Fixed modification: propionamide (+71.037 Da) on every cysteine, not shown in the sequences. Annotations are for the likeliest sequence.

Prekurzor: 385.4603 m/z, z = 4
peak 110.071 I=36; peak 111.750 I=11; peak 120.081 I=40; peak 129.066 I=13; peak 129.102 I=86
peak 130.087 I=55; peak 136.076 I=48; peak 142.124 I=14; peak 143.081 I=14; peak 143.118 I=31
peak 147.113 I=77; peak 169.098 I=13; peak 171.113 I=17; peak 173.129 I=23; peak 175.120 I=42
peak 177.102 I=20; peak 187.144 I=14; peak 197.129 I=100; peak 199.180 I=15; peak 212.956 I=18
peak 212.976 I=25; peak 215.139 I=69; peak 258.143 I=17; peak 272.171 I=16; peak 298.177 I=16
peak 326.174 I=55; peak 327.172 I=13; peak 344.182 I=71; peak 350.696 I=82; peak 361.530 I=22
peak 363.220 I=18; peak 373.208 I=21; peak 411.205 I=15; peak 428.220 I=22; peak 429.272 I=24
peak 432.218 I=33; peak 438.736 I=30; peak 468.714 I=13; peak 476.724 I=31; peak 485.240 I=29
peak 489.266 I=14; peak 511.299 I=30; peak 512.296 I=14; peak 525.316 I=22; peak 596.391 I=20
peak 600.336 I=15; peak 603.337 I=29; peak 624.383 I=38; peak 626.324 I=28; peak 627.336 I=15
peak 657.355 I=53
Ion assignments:
ion	m/z
y1+ +K	147.113
y4+ +ENV	489.266
y5+ +H	626.324
y7++ +TQ	428.220
y8++ +N	485.240
b2+ +LT	215.139
b3+ +E	344.182
y1-H2O+	129.102
y1-NH3+	130.087
y8-NH3++	476.724
b2-H2O+	197.129
b3-H2O+	326.174
a2+	187.144
imm. H	110.071
Ranked matches: {"LTEIINTQHENVK": "secure, 99%"}
Monoisotopic mass: 1537.8100 Da; Precursor error: +1.3 ppm; Bonds covered: 7 of 12; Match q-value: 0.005; Measured neutral mass: 1537.812 Da; Residues the ladder does not order: L1-T2, T7-Q8, E10-V12

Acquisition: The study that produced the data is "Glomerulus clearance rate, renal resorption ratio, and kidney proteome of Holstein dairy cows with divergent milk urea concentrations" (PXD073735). Sample from Bos taurus. Sample details: strain: German Holstein; material: kidney cortex and medulla; medium: total mixed ration, 15% crude protein. Proteins were digested with trypsin. The measurements were made on Q Exactive HF.